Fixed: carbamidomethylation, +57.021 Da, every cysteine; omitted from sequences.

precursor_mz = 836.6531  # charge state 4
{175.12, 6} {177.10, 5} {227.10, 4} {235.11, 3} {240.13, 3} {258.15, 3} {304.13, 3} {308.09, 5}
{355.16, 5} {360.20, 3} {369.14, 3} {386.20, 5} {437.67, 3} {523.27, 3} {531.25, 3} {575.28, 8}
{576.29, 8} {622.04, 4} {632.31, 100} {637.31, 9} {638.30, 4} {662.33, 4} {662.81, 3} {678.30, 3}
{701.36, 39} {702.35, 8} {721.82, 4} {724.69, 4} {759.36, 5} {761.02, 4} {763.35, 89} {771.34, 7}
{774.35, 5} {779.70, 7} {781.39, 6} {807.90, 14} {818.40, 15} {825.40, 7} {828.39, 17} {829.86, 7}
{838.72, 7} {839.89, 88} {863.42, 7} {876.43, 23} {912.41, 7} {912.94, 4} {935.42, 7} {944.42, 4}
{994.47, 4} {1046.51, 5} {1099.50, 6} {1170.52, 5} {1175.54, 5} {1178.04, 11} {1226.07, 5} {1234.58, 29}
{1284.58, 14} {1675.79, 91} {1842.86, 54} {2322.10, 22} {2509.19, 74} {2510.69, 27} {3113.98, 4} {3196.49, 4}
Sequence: EKGAPPPGEPGLSHSGSEQPEQTGLLMGGASGGAR (prob. 0.90)
Modified residues: none; Theoretical neutral mass: 3342.5899 Da; Explained intensity: 38%; Cleavages seen: 11 of 34; Protein match: Basal cell adhesion molecule (BCAM, P50895); Protein's organism: Homo sapiens; Precursor neutral mass: 3342.583 Da; Residues whose order the peaks leave open: E1-K2, G3-A4, P5-E9, P10-Q19, P20-G24, G29-S31, G32-A34
Peak assignments: y1 175.12, b2-18 240.13, b2 258.15, int EQP 355.16, y4 360.20, b4 386.20, y7 575.28, y8 632.31, y9 763.35, b9 863.42, y10 876.43, b19-18^2 912.94, b24^2 1178.04, b25-17^2 1226.07, b25^2 1234.58, b19 1842.86, y34-18 3196.49

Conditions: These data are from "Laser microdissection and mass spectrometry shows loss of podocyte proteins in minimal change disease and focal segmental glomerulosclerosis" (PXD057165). Origin (species): Homo sapiens. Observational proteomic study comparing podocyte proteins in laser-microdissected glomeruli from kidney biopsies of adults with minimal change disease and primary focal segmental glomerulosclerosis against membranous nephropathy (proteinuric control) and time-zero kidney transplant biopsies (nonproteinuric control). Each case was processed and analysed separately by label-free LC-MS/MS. Conditions of this sample: material: kidney glomeruli (laser-microdissected, FFPE biopsy); clinical group: minimal change disease. enzyme=trypsin. The instrument in this experiment was Q Exactive.